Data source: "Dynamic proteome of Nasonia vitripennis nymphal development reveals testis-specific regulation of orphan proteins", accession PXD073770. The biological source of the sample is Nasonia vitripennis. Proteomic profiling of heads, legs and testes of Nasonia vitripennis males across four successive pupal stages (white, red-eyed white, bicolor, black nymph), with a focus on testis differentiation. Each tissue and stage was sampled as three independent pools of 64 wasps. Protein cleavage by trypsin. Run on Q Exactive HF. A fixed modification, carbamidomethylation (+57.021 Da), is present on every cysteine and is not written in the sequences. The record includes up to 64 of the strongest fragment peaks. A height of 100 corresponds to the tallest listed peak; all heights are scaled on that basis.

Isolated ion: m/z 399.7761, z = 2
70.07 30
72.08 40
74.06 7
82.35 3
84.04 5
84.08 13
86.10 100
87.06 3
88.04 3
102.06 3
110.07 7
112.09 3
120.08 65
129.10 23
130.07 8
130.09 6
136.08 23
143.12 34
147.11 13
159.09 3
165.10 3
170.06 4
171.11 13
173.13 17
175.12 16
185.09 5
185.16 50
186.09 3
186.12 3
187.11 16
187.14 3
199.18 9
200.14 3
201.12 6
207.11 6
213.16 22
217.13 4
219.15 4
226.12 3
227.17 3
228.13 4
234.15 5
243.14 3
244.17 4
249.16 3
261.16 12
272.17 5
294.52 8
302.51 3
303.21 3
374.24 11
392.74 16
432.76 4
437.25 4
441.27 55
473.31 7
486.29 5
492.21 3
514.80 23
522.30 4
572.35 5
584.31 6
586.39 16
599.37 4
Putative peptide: LVIVLNK
Confidence: strong
Other candidates: LVVLLNK, very weak
More than one peptide fits the precursor and some of the fragments.
Mods: none | Formula: C38H71N9O9 | Calculated mass: 797.5375 Da | Precursor mass error: +0.2 ppm | Bonds covered: 5 of 6 | Neutral mass: 797.538 Da | Residues the ladder does not order: L1-V2
Annotation, assuming the first:
immonium V	72.08
immonium K-17	84.08
immonium L/I	86.10
immonium N	87.06
y1-18	129.10
y1-17	130.09
y1	147.11
a2	185.16
b2	213.16
y2	261.16
y3	374.24
y4	473.31
y5	586.39